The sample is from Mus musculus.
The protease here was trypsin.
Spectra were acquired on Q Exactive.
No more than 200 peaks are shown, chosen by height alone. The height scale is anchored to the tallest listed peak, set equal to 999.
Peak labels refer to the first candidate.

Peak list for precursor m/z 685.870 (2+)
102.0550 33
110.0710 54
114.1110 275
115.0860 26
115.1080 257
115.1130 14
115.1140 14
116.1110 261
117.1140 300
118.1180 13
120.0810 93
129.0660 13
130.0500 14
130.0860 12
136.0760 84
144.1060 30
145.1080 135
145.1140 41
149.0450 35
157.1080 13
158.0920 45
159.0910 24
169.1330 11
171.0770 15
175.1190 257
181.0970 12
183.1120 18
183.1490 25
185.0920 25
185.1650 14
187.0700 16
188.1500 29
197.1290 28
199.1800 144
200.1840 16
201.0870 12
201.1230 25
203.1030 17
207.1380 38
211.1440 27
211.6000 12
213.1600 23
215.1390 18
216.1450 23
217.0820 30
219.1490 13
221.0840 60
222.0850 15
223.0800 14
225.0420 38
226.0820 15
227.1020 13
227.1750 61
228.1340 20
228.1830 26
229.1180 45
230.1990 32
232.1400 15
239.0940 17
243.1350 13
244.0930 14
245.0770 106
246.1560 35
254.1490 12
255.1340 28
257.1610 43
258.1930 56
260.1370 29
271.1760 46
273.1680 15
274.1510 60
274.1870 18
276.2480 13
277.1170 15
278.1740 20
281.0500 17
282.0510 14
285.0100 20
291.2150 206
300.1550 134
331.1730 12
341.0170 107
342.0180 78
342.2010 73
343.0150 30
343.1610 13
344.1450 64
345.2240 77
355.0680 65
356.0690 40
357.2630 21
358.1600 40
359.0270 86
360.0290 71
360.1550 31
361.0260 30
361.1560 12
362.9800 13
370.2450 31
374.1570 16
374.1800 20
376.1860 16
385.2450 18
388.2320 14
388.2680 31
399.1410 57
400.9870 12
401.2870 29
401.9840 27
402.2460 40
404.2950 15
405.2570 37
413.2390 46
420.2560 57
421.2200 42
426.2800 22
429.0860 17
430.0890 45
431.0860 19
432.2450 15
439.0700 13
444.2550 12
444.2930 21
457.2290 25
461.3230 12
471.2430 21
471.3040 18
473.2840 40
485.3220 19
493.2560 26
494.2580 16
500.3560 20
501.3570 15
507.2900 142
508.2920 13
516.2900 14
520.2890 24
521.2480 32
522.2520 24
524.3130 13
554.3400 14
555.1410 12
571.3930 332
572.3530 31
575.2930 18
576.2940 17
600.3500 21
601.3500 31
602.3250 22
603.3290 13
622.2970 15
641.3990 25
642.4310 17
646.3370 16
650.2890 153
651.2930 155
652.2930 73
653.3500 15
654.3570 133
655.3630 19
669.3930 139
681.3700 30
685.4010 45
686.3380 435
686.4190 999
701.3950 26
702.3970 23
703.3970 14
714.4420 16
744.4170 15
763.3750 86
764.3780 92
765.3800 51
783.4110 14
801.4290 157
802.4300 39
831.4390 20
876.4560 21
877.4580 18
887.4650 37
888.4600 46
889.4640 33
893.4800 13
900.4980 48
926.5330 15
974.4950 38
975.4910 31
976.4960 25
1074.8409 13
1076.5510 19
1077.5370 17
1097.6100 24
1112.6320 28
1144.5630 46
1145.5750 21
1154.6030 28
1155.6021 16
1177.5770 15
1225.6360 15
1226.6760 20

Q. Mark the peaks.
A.
291.2150	y1
420.2560	y2
507.2900	y3
654.3570	y4
801.4290	y5
900.4980	y6
1144.5630	y8
227.1750	b2
342.2010	b3
471.2430	b4
274.1870	y1-NH3
402.2460	y2-H2O
783.4110	y5-H2O
199.1800	a2
344.1450	internal DEV
358.1600	internal LDE
376.1860	internal EVF
457.2290	internal LDEV
102.0550	Imm-E
120.0810	Imm-F
145.1080	whole tag
114.1110	tag reporter
115.1080	tag reporter
115.1130	tag reporter
115.1140	tag reporter
116.1110	tag reporter
117.1140	tag reporter
118.1180	tag reporter isotope
200.1840	a2 isotope
508.2920	y3 isotope
655.3630	y4 isotope
802.4300	y5 isotope
1145.5750	y8 isotope

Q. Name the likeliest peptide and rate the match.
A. LLDEVFFSEK[+144.1021]
Posterior probability: 0.99
Also possible: none in contention

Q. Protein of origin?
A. Proteasome subunit alpha type-4 (Psma4, Q9R1P0), residues 55 to 64.

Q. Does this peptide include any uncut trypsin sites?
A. No missed sites.

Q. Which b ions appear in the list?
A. b2, b3 and b4.

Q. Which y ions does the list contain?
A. y1, y2, y3, y4, y5, y6 and y8.